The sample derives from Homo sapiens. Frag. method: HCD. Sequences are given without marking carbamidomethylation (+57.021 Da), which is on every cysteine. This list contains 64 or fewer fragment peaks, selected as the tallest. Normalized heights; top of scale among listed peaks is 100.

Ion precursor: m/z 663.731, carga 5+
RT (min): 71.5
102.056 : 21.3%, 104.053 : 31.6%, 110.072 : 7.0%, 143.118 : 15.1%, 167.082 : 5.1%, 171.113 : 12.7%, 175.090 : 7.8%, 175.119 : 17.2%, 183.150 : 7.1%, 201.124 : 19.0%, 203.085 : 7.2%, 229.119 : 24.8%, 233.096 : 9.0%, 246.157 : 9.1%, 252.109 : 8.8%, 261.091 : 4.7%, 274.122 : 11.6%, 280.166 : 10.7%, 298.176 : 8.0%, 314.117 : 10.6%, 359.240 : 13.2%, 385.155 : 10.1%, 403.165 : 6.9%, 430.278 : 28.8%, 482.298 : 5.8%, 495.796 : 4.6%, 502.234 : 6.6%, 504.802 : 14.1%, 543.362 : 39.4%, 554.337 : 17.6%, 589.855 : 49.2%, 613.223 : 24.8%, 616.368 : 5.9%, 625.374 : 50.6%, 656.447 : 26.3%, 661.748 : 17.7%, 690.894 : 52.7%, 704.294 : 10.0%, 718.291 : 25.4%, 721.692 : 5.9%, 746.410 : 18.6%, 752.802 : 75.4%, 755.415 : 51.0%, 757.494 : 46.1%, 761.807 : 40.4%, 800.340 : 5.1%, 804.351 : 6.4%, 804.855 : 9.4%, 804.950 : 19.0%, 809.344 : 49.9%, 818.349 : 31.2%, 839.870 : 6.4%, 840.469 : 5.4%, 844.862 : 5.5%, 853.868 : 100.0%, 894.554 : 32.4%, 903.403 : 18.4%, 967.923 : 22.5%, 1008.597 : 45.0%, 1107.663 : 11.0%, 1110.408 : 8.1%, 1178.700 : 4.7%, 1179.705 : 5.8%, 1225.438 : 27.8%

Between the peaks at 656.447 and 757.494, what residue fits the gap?
The interval measures 101.047 and matches threonine (T), residue mass 101.048.

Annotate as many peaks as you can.
E immonium 102.056, M immonium 104.053, H immonium 110.072, internal AV-CO 143.118, internal AV 171.113, internal MA-CO 175.090, y1+ 175.119, internal IS 201.124, internal MA 203.085, internal VE 229.119, internal EM-CO 233.096, y2+ 246.157, internal NH 252.109, internal EM 261.091, internal MAA 274.122, internal PIS-H2O 280.166, internal PIS 298.176, y3+ 359.240, internal EMAA 403.165, y4+ 430.278, internal PISLA 482.298, y9-H2O++ 495.796, y9++ 504.802, y5+ 543.362, y10++ 554.337, y11++ 589.855, b11++ 613.223, y12-H2O++ 616.368, y12++ 625.374, y6+ 656.447, b12++ 661.748, y13++ 690.894, b13++ 718.291, y14-H2O++ 746.410, b14-H2O++ 752.802, y14++ 755.415, y7+ 757.494, b14++ 761.807, y15++ 804.950, b15-H2O++ 809.344, b15++ 818.349, y16++ 840.469, b16-H2O++ 844.862, b16++ 853.868, y8+ 894.554, b17++ 903.403, b18++ 967.923, y9+ 1008.597, y10+ 1107.663, b10+ 1110.408, y11+ 1178.700, y11+ isotope 1179.705, b11+ 1225.438

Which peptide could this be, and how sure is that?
{"DDSTSHSDHQDPISLAVEMAAVNHTILALAR": "99%"}

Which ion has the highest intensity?
m/z: 853.868 | Ion: b16++ | Description: the first 16 residues (DDSTSHSDHQDPISLA), charge 2+

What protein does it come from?
Homeobox-containing protein 1 (HMBOX1, Q6NT76), residues 376 to 406.